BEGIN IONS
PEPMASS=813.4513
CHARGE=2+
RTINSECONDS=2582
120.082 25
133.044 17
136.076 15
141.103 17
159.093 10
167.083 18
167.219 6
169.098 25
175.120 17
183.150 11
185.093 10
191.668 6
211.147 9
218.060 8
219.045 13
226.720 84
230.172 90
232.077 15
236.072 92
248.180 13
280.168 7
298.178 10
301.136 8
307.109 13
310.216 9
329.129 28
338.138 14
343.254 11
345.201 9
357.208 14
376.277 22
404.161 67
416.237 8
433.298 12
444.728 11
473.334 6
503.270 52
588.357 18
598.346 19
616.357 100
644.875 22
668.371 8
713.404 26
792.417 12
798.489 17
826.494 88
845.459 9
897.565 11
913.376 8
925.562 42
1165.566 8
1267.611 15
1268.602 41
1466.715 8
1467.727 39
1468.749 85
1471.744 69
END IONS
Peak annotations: 236.07 [y2]; 307.11 [y3]; 404.16 [y4]; 345.20 [b1]; 416.24 [b2]; 503.27 [b3]; 616.36 [b4]; 713.40 [b5]; 826.49 [b6]; 925.56 [b7]; 218.06 [y2-H2O]; 598.35 [b4-H2O]; 588.36 [a4]; 798.49 [a6]; 897.57 [a7]; 280.17 [int SLP-H2O]; 298.18 [int SLP]; 310.22 [int PLV]; 329.13 [int PAC(cam)]; 133.04 [imm C(cam)]; 230.17 [cleaved tag]
Likeliest peptide: (tmt)-DASLPLVPSIPAC(cam)G (0.99)
Modifications: a TMT 6/10/11-plex tag on the N-terminus and carbamidomethylation on C13
Chemical formula: C69[13C]4H121N16[15N]O22S
Precursor error: +11.3 ppm
Share of listed intensity explained: 51%
Cleavages seen: 10 of 13

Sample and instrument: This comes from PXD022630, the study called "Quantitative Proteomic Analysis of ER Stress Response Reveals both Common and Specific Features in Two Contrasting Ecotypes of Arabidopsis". Material from Arabidopsis thaliana was analysed. Sample conditions: material: whole seedlings. Cleaved with trypsin. Run on Q Exactive, fragmented with HCD.